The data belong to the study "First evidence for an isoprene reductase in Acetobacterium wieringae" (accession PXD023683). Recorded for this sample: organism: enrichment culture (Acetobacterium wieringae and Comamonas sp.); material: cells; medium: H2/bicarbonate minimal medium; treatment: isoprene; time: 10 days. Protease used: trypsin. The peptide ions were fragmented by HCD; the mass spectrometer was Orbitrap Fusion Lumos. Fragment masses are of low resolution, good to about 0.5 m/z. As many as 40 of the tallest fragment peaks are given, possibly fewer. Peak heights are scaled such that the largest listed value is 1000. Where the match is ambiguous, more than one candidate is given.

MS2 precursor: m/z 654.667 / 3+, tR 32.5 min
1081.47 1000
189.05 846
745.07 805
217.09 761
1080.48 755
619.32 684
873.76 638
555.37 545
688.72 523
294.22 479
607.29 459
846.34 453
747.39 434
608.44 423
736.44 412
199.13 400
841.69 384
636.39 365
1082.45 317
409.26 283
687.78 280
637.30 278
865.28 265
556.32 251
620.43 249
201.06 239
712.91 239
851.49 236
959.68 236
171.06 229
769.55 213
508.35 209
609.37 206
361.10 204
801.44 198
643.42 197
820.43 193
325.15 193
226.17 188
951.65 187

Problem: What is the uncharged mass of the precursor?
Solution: Multiplying (m/z − 1.00728) by 3 gives a neutral mass of 1960.979 Da.

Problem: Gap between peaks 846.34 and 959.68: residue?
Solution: Spacing 113.34 -> leucine or isoleucine (L/I), residue mass 113.08.

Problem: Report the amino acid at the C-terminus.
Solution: K, that is, lysine.

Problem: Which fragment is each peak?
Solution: 189.05: a2+ | 217.09: b2+ | 294.22: y2+ | 361.10: b4+ | 409.26: y3+ | 619.32: y5+ | 620.43: y5+ 13C | 687.78: y12++ | 745.07: y13++ | 747.39: y6+ | 801.44: y14++ | 846.34: y7+ | 873.76: y16++ | 959.68: y8+

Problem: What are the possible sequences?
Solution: SEGSLNSAEQLVKPLDM(ox)K
Match probability: 0.99
Not ruled out: n/a

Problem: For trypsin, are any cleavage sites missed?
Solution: Zero.